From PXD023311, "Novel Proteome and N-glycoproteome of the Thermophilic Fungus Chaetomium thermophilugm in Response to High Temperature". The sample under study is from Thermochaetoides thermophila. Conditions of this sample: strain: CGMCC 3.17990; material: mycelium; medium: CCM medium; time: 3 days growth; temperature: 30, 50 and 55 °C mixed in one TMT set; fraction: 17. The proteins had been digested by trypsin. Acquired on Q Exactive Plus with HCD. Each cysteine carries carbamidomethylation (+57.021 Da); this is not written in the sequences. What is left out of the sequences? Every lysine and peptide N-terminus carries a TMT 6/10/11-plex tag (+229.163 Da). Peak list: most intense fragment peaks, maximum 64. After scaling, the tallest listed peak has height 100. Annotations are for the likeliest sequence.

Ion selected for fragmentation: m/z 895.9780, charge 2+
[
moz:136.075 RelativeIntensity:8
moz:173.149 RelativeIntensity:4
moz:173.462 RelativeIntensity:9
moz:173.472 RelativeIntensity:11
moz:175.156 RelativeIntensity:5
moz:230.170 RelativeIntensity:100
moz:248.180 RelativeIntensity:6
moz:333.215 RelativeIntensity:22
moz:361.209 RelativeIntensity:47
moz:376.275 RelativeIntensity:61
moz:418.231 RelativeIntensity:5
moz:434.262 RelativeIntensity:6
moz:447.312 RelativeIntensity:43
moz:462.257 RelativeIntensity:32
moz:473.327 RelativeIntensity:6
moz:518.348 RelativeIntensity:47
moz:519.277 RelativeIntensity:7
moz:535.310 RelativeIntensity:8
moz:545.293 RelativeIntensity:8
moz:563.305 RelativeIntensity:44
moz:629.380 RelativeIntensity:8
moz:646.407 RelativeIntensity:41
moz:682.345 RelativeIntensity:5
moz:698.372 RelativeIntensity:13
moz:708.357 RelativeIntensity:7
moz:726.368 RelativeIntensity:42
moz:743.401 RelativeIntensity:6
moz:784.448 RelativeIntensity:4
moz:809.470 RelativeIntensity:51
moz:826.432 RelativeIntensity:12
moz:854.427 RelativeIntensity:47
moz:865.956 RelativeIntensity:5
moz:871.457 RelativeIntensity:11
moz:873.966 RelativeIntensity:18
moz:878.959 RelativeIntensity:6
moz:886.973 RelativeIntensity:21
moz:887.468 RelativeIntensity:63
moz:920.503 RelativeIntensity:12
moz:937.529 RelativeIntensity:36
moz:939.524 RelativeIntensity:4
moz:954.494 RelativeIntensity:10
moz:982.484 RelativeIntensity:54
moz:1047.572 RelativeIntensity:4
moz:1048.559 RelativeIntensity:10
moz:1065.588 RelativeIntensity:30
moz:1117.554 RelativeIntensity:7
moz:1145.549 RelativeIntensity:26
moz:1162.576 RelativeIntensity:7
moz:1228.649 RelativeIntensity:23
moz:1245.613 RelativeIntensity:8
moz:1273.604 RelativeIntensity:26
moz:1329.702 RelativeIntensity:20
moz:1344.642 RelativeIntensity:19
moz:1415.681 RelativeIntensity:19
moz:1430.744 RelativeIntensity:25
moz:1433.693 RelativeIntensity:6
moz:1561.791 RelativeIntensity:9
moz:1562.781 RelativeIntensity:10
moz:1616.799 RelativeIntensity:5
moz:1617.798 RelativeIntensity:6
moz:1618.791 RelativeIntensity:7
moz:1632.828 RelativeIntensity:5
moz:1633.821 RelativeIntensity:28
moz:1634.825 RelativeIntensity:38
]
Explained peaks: 376.275 -> y1+; 447.312 -> y2+; 518.348 -> y3+; 646.407 -> y4+; 809.470 -> y5+; 937.529 -> y6+; 1065.588 -> y7+; 1228.649 -> y8+; 1329.702 -> y9+; 1430.744 -> y10+; 361.209 -> b1+; 462.257 -> b2+; 563.305 -> b3+; 726.368 -> b4+; 854.427 -> b5+; 982.484 -> b6+; 1145.549 -> b7+; 1273.604 -> b8+; 1344.642 -> b9+; 1415.681 -> b10+; 629.380 -> y4-NH3+; 920.503 -> y6-NH3+; 1048.559 -> y7-NH3+; 545.293 -> b3-H2O+; 708.357 -> b4-H2O+; 333.215 -> a1+; 434.262 -> a2+; 535.310 -> a3+; 698.372 -> a4+; 826.432 -> a5+; 954.494 -> a6+; 1117.554 -> a7+; 1245.613 -> a8+; 886.973 -> p-H2O++; 887.468 -> p-NH3++; 136.075 -> immonium Y; 230.170 -> intact tag
Top candidate: MTTYQQYQAAK (prob. 99%)
Modified residues: only the fixed ones; Elemental formula: C74[13C]8H129N17[15N]2O23S; Mass error: -1.3 ppm; Source protein: Putative 40S ribosomal protein (CTHT_0018890, G0S2Y0); Residues: 770-780; Species: Chaetomium thermophilum; Order taken from the database: none